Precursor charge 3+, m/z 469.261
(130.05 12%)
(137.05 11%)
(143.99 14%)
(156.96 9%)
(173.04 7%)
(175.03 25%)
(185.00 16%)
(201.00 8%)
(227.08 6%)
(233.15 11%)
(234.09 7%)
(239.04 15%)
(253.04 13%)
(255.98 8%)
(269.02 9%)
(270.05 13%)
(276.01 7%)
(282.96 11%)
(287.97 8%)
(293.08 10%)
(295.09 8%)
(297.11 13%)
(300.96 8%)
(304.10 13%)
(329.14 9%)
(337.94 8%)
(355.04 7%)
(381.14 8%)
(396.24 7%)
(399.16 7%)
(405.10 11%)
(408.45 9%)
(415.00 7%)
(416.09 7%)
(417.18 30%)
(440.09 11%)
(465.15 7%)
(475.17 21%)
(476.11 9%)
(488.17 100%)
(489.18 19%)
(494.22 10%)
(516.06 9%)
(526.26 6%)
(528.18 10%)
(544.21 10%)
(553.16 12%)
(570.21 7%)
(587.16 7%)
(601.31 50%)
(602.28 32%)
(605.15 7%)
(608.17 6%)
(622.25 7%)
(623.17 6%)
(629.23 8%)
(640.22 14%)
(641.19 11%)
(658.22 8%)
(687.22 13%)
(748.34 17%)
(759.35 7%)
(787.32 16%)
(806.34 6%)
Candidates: {"EKAESLFLALER": "99%"}
Calculated monoisotopic mass: 1404.7613 Da; Share of listed intensity explained: 41%; Backbone bonds with an ion: 8 of 11; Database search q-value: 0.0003; Source protein: FAD dependent oxidoreductase (Tery_3278, Q10ZD4); Residues: 400-411; Species: Trichodesmium erythraeum; Measured neutral mass: 1404.761 Da
Marked peaks: {"175.03": "y_1", "304.10": "y_2", "417.18": "y_3", "488.17": "y_4", "601.31": "y_5", "748.34": "y_6", "475.17": "y_8^2+", "329.14": "b_3", "658.22": "b_6", "399.16": "y_3-H2O", "528.18": "b_5-NH3", "640.22": "b_6-H2O", "787.32": "b_7-H2O", "489.18": "y_4 13C"}

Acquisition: The material is from Trichodesmium erythraeum IMS101. Cleavage enzyme: trypsin. Mass spectrometer: Orbitrap Fusion. Fragment masses are of low resolution, good to about 0.5 m/z.